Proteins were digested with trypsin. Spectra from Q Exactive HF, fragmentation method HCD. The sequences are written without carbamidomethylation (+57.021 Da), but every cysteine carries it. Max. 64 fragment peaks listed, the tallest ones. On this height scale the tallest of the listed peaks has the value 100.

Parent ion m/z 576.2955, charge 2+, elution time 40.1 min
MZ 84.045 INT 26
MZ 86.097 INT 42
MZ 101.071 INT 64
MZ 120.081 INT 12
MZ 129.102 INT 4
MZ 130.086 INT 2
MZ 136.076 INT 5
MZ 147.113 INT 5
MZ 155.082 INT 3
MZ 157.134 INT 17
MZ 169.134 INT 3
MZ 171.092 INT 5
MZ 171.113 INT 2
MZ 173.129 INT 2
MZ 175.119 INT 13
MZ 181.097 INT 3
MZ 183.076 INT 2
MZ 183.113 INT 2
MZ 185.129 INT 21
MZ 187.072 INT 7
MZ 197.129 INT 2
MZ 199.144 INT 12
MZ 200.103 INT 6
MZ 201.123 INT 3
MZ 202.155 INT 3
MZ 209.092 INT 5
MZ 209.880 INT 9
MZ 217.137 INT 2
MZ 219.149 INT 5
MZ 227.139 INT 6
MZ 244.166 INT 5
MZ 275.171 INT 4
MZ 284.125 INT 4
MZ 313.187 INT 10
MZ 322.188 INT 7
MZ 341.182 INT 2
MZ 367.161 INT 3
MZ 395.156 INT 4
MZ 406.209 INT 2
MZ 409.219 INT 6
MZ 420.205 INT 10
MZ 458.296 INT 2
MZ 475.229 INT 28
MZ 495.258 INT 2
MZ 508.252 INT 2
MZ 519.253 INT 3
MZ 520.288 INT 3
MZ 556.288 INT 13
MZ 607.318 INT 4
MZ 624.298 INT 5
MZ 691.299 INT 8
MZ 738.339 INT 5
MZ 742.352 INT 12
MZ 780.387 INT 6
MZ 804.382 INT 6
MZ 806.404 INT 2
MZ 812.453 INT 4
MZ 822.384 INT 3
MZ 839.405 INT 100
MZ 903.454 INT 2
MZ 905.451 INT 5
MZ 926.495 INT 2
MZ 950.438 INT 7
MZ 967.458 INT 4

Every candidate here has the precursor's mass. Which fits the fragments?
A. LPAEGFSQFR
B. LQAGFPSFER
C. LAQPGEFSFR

LAQPGEFSFR, listed as C. Matched b and y fragment ions: 2 for A, 4 for B and 10 for C.

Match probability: 0.99
What each peak is: {"84.05": "imm(E-H2O)", "86.10": "imm(L/I)", "101.07": "imm(Q)", "120.08": "imm(F)", "155.08": "int PG", "157.13": "a2", "175.12": "y1", "185.13": "b2", "187.07": "int GE", "200.10": "int AQ", "284.13": "int PGE", "313.19": "b3", "322.19": "y2", "409.22": "y3", "420.21": "y7²⁺", "475.23": "y8-H2O²⁺", "556.29": "y4", "742.35": "y6", "822.38": "y7-NH3", "839.41": "y7", "950.44": "y8-NH3", "967.46": "y8"}